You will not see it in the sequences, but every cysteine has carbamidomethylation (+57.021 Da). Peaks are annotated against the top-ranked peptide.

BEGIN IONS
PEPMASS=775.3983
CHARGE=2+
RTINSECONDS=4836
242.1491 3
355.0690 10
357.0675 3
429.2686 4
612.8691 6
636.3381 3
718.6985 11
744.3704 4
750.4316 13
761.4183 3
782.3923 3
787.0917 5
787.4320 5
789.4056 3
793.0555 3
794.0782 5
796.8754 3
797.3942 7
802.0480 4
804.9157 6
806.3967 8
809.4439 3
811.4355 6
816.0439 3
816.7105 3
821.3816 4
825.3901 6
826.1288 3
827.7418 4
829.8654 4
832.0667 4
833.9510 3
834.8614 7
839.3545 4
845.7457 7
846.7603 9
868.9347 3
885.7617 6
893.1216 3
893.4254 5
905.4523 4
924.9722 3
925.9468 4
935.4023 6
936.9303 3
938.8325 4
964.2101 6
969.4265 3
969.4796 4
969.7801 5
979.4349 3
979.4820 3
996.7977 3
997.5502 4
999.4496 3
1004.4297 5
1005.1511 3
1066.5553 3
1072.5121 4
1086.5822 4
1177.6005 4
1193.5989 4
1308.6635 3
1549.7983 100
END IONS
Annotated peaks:
1549.7983  precursor+
1177.6005  y10+
242.1491  b3+
1308.6635  y11+
636.3381  y5+
Peptide: AGIMEIADIFDINK, low
Neutral mass: 1548.782 Da

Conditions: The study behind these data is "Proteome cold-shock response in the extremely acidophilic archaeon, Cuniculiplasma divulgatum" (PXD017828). Species sampled: Cuniculiplasma divulgatum. Recorded for this sample: strain: S5 (JCM 30642T); material: cells; medium: modified DSMZ medium 88. Protein digestion was performed with trypsin.